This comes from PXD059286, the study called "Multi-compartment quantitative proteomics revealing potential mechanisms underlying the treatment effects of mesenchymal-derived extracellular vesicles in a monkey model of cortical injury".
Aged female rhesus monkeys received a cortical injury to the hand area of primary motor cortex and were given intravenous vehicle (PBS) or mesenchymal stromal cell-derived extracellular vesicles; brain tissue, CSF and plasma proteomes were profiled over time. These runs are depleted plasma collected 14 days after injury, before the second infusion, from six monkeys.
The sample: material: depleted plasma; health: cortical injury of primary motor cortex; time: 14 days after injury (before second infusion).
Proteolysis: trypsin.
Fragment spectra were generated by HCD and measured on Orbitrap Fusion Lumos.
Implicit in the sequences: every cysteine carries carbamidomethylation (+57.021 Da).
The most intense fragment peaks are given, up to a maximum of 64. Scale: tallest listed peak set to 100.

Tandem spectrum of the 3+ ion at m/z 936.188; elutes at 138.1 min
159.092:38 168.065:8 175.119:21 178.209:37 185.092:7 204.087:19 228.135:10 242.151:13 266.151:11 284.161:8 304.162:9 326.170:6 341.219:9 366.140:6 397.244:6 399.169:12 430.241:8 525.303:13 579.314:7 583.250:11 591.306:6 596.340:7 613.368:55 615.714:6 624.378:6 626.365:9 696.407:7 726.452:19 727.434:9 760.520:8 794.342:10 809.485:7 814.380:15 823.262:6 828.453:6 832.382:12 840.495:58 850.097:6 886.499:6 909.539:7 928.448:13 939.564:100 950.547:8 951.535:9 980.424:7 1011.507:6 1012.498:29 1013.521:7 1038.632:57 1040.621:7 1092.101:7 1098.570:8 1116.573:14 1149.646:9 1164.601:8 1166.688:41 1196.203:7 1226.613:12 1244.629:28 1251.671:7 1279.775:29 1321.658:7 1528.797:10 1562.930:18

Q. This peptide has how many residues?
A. 25 amino acid residues.

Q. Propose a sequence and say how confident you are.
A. ETWTTNVGKVQPSVLQVVNLPIVER
P(correct): 0.99

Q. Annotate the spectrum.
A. Imm-W at 159.09, y1 at 175.12, int(PS) at 185.09, int(VQ) at 228.14, int(LQ) at 242.15, int(PSV-H2O) at 266.15, int(PSV) at 284.16, y2 at 304.16, int(VLQ) at 341.22, int(PSVL) at 397.24, b3-H2O at 399.17, int(PSVLQ) at 525.30, y5-NH3 at 596.34, y5 at 613.37, y6 at 726.45, b7-H2O at 814.38, b7 at 832.38, y7 at 840.50, y8 at 939.56, y9 at 1038.63, b10-H2O at 1098.57, b10 at 1116.57, y10 at 1166.69, b11-H2O at 1226.61, b11 at 1244.63, y11 at 1279.78, y14 at 1562.93

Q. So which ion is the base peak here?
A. Assignment for m/z 939.564: y8, i.e. the last 8 residues (VNLPIVER), charge 1+.